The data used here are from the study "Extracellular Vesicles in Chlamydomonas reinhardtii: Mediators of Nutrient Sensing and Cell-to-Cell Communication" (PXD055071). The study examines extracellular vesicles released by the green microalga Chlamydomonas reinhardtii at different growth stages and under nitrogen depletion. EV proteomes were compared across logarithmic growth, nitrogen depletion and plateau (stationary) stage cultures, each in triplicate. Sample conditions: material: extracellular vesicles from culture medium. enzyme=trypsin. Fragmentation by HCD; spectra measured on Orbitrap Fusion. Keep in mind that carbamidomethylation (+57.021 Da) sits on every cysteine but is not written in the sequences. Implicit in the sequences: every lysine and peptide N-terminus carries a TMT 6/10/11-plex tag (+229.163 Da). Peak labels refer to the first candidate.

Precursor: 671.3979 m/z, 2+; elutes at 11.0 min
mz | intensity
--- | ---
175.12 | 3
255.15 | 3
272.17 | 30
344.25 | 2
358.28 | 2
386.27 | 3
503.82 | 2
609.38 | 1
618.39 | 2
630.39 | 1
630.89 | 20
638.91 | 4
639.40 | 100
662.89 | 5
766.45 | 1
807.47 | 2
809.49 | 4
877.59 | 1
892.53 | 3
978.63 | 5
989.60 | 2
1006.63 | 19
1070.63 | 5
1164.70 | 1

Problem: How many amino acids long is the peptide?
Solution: 9 amino acid residues.

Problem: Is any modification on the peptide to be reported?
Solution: Affirmative: oxidation on M2.

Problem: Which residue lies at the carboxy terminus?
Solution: R (arginine).

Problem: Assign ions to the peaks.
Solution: y1 +R = 175.12, y2 +P = 272.17, y7 = 809.49, b1 +R = 386.27, b7 = 1070.63, y2-NH3 = 255.15, y8-CH4SO = 892.53, b6-CH4SO = 877.59, b7-CH4SO = 1006.63, a1 = 358.28, prec-CH4SO²⁺ = 639.40, prec-NH3²⁺ = 662.89

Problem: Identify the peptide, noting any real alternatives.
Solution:
* RM[Oxidation]PVVIEPR (prob. 99%)

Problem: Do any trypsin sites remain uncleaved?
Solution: Number missed: 1, directly after R1.